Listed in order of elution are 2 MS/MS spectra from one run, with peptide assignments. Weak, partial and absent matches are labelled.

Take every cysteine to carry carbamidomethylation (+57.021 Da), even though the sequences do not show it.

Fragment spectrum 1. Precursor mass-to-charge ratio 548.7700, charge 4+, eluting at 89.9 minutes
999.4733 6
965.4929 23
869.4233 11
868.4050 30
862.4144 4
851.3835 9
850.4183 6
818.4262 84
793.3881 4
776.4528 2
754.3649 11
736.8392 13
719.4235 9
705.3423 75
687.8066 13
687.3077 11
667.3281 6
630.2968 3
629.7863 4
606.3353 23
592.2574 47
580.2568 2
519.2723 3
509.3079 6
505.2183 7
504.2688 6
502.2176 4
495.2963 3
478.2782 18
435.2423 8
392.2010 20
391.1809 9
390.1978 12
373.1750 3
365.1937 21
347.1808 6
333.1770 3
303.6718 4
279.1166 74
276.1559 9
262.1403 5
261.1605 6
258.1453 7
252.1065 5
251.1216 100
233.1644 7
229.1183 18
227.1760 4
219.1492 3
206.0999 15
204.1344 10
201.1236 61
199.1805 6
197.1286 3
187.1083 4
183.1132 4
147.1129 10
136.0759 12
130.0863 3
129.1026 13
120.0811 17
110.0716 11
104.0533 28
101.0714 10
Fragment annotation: 147.1129 -> y_1, 276.1559 -> y_2, 391.1809 -> y_3, 519.2723 -> y_4, 862.4144 -> y_7, 999.4733 -> y_8, 580.2568 -> y_9++, 629.7863 -> y_10++, 687.3077 -> y_11++, 736.8392 -> y_12++, 793.3881 -> y_13++, 252.1065 -> b_2, 365.1937 -> b_3, 478.2782 -> b_4, 606.3353 -> b_5, 303.6718 -> b_5++, 719.4235 -> b_6, 129.1026 -> y_1-H2O, 130.0863 -> y_1-NH3, 258.1453 -> y_2-H2O, 373.1750 -> y_3-H2O, 347.1808 -> b_3-H2O, 101.0714 -> Imm-Q, 110.0716 -> Imm-H, 687.8066 -> y_11++ isotope
Candidates, best first:
- HNILQIVDVCHDVEKDEK via the M+1 peak (highly likely, 90%)

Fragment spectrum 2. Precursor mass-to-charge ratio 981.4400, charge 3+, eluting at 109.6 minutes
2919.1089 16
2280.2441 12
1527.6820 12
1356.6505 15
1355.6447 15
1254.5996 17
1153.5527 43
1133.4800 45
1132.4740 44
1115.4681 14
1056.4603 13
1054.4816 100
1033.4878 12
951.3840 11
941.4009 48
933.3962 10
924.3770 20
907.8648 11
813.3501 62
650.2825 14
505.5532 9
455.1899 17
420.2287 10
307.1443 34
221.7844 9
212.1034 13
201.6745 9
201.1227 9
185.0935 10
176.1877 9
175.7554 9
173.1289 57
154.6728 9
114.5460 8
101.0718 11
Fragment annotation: 307.1443 -> y_2, 420.2287 -> y_3, 650.2825 -> y_5, 813.3501 -> y_6, 941.4009 -> y_7, 1054.4816 -> y_8, 1153.5527 -> y_9, 1254.5996 -> y_10, 1355.6447 -> y_11, 1527.6820 -> y_13, 201.1227 -> b_2, 1133.4800 -> b_10, 924.3770 -> y_7-NH3, 1115.4681 -> b_10-H2O, 1056.4603 -> b_20-H2O++, 173.1289 -> a_2, 212.1034 -> int PN, 455.1899 -> int PNAGD, 101.0718 -> Imm-Q, 1356.6505 -> y_11 isotope
Candidates, best first:
- SLNN[Deamidated]CAAHYTPNAGDTTVLQYDDICK (about even, 40%)
- SLN[Deamidated]NCAAHYTPNAGDTTVLQYDDICK (less likely, 30%)
- SLNNCAAHYTPN[Deamidated]AGDTTVLQYDDICK (less likely, 10%)
- SLNNCAAHYTPNAGDTTVLQYDDICK via the M+1 peak (less likely, 5%)

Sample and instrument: The sample derives from Homo sapiens. The sample: strain: MCF7; material: cell line. Which fragmentation method? HCD.